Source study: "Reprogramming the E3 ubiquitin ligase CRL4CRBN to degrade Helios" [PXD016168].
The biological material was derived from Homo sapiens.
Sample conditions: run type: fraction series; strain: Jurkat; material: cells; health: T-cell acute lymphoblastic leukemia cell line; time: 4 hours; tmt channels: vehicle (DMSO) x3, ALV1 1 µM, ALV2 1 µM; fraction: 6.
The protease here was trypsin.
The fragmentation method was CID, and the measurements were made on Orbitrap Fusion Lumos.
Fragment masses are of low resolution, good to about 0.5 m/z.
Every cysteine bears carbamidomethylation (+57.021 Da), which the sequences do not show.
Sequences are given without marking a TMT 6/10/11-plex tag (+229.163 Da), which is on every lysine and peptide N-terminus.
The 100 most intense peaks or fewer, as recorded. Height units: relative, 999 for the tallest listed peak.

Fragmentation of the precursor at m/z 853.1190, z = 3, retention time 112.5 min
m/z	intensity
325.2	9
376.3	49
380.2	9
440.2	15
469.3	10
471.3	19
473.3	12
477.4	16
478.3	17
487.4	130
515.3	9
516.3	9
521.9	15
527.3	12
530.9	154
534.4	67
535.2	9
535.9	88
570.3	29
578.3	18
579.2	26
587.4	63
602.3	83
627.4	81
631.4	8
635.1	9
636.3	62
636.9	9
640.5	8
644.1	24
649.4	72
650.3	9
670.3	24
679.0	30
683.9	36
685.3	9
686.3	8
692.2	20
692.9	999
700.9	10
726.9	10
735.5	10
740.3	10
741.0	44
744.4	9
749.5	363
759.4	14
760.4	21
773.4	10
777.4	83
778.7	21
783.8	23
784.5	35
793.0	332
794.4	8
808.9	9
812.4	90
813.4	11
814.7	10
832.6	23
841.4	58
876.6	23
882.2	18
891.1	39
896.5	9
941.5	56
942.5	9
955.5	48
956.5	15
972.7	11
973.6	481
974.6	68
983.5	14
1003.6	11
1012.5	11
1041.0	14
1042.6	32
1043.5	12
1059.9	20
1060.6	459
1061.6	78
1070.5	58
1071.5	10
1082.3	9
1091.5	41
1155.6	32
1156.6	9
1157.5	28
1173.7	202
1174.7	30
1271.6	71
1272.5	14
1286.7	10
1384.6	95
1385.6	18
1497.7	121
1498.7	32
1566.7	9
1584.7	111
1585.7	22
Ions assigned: 376.3 = y1; 487.4 = y7²⁺; 530.9 = y8²⁺; 534.4 = y3; 535.2 = y3 iso1; 535.9 = b8²⁺; 587.4 = y9²⁺; 602.3 = b4; 627.4 = b10-H2O²⁺; 636.3 = b10²⁺; 644.1 = y10²⁺; 649.4 = y4; 650.3 = y4 iso1; 683.9 = b11-H2O²⁺; 692.9 = b11²⁺; 749.5 = b12²⁺; 760.4 = y5-NH3; 777.4 = y5; 793.0 = b13²⁺; 812.4 = b6; 813.4 = b6 iso1; 832.6 = b14-H2O²⁺; 841.4 = b14²⁺; 876.6 = y6; 891.1 = b15²⁺; 941.5 = b7; 942.5 = b7 iso1; 973.6 = y7; 974.6 = y7 iso1; 1060.6 = y8; 1061.6 = y8 iso1; 1070.5 = b8; 1071.5 = b8 iso1; 1091.5 = b19²⁺; 1155.6 = y9-H2O; 1156.6 = y9-H2O iso1; 1157.5 = b9; 1173.7 = y9; 1174.7 = y9 iso1; 1271.6 = b10; 1272.5 = b10 iso1; 1384.6 = b11; 1385.6 = b11 iso1; 1497.7 = b12; 1498.7 = b12 iso1; 1584.7 = b13; 1585.7 = b13 iso1
Best candidate: GGEEPIEESNILSPVQDGTK (confident, 99%)
PTMs: only the fixed ones; Chemical formula: C104[13C]8H183N25[15N]2O40; Calculated monoisotopic mass: 2556.3325 Da; Error: +1.1 ppm; Bond coverage: 14 of 19; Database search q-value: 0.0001; Protein match: Inositol 1,4,5-trisphosphate-gated calcium channel ITPR2 (ITPR2, Q14571); Precursor neutral mass: 2556.335 Da; Order not shown by the fragments: G1-E4, P5-I6, G18-T19